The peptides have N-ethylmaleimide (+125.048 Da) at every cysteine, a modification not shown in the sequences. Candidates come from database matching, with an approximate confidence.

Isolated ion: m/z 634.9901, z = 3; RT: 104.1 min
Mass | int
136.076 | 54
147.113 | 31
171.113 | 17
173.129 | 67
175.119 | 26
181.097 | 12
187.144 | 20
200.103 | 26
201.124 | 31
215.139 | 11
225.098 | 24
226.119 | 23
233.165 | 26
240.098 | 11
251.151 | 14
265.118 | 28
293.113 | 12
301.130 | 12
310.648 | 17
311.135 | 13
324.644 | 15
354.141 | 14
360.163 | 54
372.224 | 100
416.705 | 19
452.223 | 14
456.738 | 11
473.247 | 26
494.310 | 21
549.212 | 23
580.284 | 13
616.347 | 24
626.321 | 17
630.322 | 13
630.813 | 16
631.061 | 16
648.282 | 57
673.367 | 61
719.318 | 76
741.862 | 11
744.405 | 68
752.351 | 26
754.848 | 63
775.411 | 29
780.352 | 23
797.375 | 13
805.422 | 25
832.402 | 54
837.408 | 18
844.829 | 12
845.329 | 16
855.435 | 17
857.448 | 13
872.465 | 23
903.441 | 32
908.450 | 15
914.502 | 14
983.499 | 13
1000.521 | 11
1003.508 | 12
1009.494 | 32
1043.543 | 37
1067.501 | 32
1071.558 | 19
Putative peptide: HYTM(ox)VAIAQQAGPFPQK (confidence 99%)
Backbone bonds with an ion: 12 of 16
Fragment assignments: 136.076 immonium Y | 147.113 y1 | 171.113 int VA | 200.103 int AQ | 226.119 int PQ | 265.118 int YT | 301.130 b2 | 324.644 b5++ | 360.163 b6++ | 372.224 y3 | 416.705 b7++ | 452.223 b8++ | 549.212 b4 | 580.284 b10++ | 616.347 y5 | 648.282 b5 | 673.367 y6 | 719.318 b6 | 744.405 y7 | 832.402 b7 | 855.435 y8-NH3 | 872.465 y8 | 903.441 b8 | 983.499 y9-NH3 | 1000.521 y9 | 1071.558 y10

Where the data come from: Organism(s): Drosophila melanogaster. Recorded for this sample: strain: S2R+; material: cells; genotype: control knockdown (lacZ dsRNA). Enzymatic digestion was performed using trypsin. Spectra were recorded on Q Exactive Plus using HCD fragmentation.